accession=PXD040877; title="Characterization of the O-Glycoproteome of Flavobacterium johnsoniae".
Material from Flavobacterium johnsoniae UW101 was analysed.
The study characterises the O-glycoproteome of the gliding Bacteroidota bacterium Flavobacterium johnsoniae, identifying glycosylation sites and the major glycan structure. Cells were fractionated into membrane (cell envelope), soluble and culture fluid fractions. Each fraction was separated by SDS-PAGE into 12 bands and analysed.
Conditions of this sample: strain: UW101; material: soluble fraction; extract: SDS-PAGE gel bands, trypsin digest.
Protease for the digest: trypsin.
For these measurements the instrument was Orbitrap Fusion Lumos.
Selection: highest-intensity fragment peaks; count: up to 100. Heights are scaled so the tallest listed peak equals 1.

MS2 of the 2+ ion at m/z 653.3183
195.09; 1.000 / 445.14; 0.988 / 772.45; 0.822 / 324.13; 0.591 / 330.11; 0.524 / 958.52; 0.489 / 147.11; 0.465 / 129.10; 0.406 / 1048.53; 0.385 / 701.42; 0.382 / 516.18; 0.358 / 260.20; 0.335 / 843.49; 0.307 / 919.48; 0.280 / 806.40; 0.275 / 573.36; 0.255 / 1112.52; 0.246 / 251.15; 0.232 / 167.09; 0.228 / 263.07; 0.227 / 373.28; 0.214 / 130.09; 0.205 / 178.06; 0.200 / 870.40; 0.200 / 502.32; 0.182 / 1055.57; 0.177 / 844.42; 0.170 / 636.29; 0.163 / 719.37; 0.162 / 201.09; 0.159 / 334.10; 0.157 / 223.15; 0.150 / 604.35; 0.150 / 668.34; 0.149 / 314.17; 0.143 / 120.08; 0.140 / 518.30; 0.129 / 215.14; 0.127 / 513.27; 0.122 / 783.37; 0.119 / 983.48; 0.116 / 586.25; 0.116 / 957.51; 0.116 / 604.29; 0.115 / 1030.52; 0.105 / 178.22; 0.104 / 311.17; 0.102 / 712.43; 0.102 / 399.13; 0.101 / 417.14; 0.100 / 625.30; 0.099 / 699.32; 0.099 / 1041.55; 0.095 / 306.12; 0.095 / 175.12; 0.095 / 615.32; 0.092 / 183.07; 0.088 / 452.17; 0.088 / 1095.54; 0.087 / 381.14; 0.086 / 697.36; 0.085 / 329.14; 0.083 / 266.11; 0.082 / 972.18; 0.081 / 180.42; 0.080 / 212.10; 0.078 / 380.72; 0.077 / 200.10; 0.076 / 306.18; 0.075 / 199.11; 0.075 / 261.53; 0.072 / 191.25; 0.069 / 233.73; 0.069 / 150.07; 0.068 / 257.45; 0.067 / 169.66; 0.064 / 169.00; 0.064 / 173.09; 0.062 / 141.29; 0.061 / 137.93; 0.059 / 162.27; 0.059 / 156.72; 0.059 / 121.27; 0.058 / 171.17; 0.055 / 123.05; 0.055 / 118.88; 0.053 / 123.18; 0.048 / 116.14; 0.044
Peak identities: 147.11 -> y1+ +K | 260.20 -> y2+ +I | 373.28 -> y3+ +I | 502.32 -> y4+ +E | 573.36 -> y5+ +A | 701.42 -> y6+ +Q | 772.45 -> y7+ +A | 843.49 -> y8+ +A | 958.52 -> y9+ +D | 201.09 -> b2+ +EA | 129.10 -> y1-H2O+ | 130.09 -> y1-NH3+ | 1041.55 -> y10-CH4SO+ | 183.07 -> b2-H2O+ | 330.11 -> b3-H2O+ | 445.14 -> b4-H2O+ | 516.18 -> b5-H2O+ | 173.09 -> a2+ | 314.17 -> internal AEI | 329.14 -> internal QAE | 334.10 -> internal AM(+15.99)D
Top hit: EAM(+15.99)DAAQAEIIK, probability 99%
Elemental formula: C54H92N14O21S
Theoretical neutral mass: 1304.6282 Da
Mass error: -4.7 ppm
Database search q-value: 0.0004
Source protein: DNA topoisomerase 1 (topA, A5FIU3)
Location: 295-306
Species: Flavobacterium johnsoniae
Neutral mass: 1304.622 Da
Order taken from the database: E1-A2